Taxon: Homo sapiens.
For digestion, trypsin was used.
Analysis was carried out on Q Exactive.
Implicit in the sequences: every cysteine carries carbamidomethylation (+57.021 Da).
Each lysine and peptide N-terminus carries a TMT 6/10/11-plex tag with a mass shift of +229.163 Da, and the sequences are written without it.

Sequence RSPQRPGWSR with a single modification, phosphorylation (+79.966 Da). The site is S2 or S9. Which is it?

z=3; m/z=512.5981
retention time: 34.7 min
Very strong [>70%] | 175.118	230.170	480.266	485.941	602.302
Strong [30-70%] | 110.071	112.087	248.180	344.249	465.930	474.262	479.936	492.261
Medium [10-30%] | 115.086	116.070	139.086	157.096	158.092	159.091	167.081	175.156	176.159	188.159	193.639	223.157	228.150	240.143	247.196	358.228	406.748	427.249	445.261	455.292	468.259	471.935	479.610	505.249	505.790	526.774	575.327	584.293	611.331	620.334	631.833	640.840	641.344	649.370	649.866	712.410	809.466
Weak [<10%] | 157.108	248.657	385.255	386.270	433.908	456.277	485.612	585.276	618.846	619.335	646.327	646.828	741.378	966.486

The modified site is S2, giving RS[+79.9663]PQRPGWSR. The fragment evidence, y8(2+) at 492.261, y4 at 505.249 and y5 at 602.302, agrees with S2 but not with S9.

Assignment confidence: confident, 99%
Assigned peaks: immonium R-NH3 112.087, y1-H2O 157.108, y1-NH3 158.092, immonium W 159.091, y1 175.118, b1(2+) 193.639, b2-H3PO4(2+) 228.150, tag ion 230.170, b1 386.270, b2-H3PO4 455.292, prec-H3PO4(3+) 479.936, prec-H3PO4(3+) M+1 480.266, y8(2+) 492.261, y4 505.249, y9-H3PO4(2+) 526.774, y5-H2O 584.293, y5-NH3 585.276, y5 602.302, y6-NH3 741.378, y8-NH3 966.486